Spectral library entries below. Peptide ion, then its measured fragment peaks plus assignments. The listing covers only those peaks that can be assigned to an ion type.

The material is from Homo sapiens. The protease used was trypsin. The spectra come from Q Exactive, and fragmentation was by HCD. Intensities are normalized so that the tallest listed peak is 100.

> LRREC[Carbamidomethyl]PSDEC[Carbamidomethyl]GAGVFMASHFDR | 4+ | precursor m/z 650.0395
744.82 (100) (b13++)
507.74 (85) (b8++)
732.34 (58) (y6)
863.38 (40) (y7)
661.31 (39) (y5)
680.79 (33) (b11++)
794.36 (30) (b14++)
1010.45 (26) (y8)
437.21 (25) (y3)
867.89 (18) (b15++)
574.27 (16) (y4)
572.26 (14) (b9++)
287.64 (13) (y4++)
716.31 (13) (b12++)
225.10 (11) (int(SH))
698.34 (10) (b5-NH3)
251.12 (10) (int(FM-CO))
997.45 (7) (b8-NH3)
331.16 (6) (y5++)
285.14 (6) (int(HF))
557.24 (5) (y4-NH3)
933.40 (5) (b16++)
426.29 (5) (b3)
714.33 (5) (y6-H2O)
290.15 (5) (y2)
372.17 (5) (int(SHF))
366.68 (4) (y6++)
736.31 (4) (b13-NH3++)
1126.50 (4) (b9-NH3)
846.36 (4) (y7-NH3)
1471.61 (4) (b13-NH3)
1166.55 (4) (y10)
279.12 (4) (int(FM))
643.30 (4) (y5-H2O)
420.19 (4) (y3-NH3)
487.19 (4) (int(SHFD))
499.23 (4) (b8-NH3++)
296.13 (3) (int(ASH))
Confidence in the match: 99%